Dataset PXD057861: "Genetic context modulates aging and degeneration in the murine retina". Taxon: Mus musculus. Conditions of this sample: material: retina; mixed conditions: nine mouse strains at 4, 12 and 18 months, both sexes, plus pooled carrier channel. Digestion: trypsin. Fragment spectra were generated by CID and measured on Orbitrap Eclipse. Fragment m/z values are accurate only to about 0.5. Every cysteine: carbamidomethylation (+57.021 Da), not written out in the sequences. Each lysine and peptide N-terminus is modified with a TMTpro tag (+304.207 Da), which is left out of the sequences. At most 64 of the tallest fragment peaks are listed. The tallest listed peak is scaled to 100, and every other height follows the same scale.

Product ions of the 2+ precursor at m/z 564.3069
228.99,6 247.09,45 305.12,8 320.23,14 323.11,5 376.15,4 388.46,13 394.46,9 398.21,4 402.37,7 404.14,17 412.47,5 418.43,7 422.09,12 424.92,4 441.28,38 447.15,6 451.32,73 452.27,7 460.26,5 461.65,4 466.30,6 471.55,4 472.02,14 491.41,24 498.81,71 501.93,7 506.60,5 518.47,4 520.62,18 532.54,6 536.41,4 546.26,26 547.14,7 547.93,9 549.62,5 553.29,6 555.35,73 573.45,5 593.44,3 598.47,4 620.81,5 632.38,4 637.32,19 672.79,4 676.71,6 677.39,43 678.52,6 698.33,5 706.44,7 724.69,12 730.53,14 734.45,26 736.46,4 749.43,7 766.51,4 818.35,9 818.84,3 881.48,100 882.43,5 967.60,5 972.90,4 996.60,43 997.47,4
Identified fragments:
247.09	y2
394.46	y3
404.14	b1
451.32	y4
452.27	y4 13C
491.41	b2
555.35	p-H2O++
637.32	y5
677.39	b3
678.52	b3 13C
734.45	b4
881.48	b5
882.43	b5 13C
996.60	b6
997.47	b6 13C
Proposed peptide: VSWGFDL, very strong, 99%
Modifications: only the fixed ones
Monoisotopic mass: 1126.5984 Da
Precursor mass error: +0.8 ppm
Explained intensity: 53%
Bond coverage: 6 of 6
Protein's organism: Mus musculus
Measured neutral mass: 1126.599 Da
Order taken from the database: none